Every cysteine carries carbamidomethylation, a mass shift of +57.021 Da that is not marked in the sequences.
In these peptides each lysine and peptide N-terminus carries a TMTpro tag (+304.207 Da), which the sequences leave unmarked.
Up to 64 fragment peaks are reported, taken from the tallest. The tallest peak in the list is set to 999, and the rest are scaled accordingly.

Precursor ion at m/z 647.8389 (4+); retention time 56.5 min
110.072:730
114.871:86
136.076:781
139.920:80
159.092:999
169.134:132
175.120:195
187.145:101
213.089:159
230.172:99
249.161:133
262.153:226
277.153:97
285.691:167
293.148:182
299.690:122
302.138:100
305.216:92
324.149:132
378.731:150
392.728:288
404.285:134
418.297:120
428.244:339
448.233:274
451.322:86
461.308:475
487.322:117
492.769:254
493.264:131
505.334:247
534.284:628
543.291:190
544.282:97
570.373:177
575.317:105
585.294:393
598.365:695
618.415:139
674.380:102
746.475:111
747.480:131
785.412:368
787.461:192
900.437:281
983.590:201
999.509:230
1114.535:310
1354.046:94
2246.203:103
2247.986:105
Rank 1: VGHWAETLYLDVDSIHWSR
ID confidence: very strong, 99%
Chemical formula: C113[13C]7H175N29[15N]2O33 | Monoisotopic mass: 2587.3144 Da | Backbone bonds with an ion: 15 of 18 | Source protein: Metabotropic glutamate receptor 3 (Grm3, Q9QYS2) | Organism: Mus musculus | Precursor neutral mass: 2587.326 Da | Residues whose order the peaks leave open: L8-L10, S14-I15
Ion assignments:
| m/z | ion |
|---|---|
| 110.072 | Imm-H |
| 136.076 | Imm-Y |
| 159.092 | Imm-W |
| 175.120 | y1 |
| 262.153 | y2 |
| 293.148 | y4^2 |
| 299.690 | b3^2 |
| 302.138 | int AET |
| 305.216 | cleaved tag |
| 324.149 | int HW |
| 392.728 | b4^2 |
| 404.285 | b1 |
| 428.244 | b5^2 |
| 448.233 | y3 |
| 461.308 | b2 |
| 492.769 | b6^2 |
| 534.284 | b7-18^2 |
| 543.291 | b7^2 |
| 570.373 | a3 |
| 585.294 | y4 |
| 598.365 | b3 |
| 785.412 | y6 |
| 900.437 | y7 |
| 999.509 | y8 |
| 1114.535 | y9 |

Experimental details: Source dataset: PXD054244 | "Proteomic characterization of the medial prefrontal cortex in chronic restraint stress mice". The sample material stems from Mus musculus. Experimental condition: material: medial prefrontal cortex. Digest: trypsin. For these measurements the instrument was Orbitrap Fusion Lumos.